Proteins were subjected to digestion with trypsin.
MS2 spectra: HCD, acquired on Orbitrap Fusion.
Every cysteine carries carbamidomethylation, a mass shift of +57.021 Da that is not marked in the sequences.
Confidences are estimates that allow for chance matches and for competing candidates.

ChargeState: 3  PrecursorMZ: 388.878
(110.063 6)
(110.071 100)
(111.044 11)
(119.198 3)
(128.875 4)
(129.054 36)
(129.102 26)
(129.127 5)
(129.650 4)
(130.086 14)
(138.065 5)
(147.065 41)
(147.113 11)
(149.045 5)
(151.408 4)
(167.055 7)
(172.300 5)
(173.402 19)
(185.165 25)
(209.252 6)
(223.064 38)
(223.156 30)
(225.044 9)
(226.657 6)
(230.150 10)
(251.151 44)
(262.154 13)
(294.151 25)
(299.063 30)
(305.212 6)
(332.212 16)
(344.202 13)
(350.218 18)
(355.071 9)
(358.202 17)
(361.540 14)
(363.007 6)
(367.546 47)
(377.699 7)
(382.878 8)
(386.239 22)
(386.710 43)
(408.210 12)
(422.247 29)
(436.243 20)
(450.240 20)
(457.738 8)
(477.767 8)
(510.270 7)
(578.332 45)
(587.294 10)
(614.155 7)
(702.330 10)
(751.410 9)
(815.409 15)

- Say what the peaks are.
  147.113	y(1)
294.151	y(2)
450.240	y(4)
587.294	y(5)
702.330	y(6)
815.409	y(7)
408.210	y(7)++
457.738	y(8)++
251.151	b(2)
350.218	b(3)
578.332	b(5)
358.202	b(6)++
386.710	b(7)++
436.243	b(8)++
129.102	y(1)-H2O
130.086	y(1)-NH3
230.150	y(2)-CH4SO
386.239	y(4)-CH4SO
751.410	y(7)-CH4SO
332.212	b(3)-H2O
377.699	b(7)-H2O++
223.156	a(2)
367.546	precursor-CH4SO+++
382.878	precursor-H2O+++
110.071	immonium H

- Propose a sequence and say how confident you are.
  1. HLVLDHGVM[+15.9949]K: 99%

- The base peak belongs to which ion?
  You are looking at immonium H at m/z 110.071, which corresponds to the immonium ion of histidine.